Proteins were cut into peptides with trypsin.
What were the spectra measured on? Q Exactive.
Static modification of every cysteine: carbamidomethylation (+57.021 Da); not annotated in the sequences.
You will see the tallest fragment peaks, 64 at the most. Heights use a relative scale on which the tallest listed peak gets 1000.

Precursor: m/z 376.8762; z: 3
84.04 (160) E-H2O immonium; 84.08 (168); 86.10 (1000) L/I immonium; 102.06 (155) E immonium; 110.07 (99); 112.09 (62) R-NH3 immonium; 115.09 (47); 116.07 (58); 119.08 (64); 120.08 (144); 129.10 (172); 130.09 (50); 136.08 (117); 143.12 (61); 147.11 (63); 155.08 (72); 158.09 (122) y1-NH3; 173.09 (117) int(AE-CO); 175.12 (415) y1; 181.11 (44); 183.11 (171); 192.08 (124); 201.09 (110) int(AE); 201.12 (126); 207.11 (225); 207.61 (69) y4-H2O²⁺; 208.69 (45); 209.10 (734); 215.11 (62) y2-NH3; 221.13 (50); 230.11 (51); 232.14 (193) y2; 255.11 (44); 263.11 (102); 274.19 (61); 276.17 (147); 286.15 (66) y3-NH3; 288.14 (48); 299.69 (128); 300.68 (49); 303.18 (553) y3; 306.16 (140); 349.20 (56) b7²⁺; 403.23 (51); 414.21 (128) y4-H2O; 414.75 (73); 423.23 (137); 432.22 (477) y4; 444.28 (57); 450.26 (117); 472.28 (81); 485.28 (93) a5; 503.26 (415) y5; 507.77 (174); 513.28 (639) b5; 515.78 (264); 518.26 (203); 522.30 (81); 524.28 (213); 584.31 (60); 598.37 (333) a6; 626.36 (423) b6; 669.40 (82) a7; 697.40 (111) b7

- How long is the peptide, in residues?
  11 residues.

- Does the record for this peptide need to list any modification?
  No modifications to list.

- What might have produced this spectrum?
  IRDAGLAEAGR (0.99)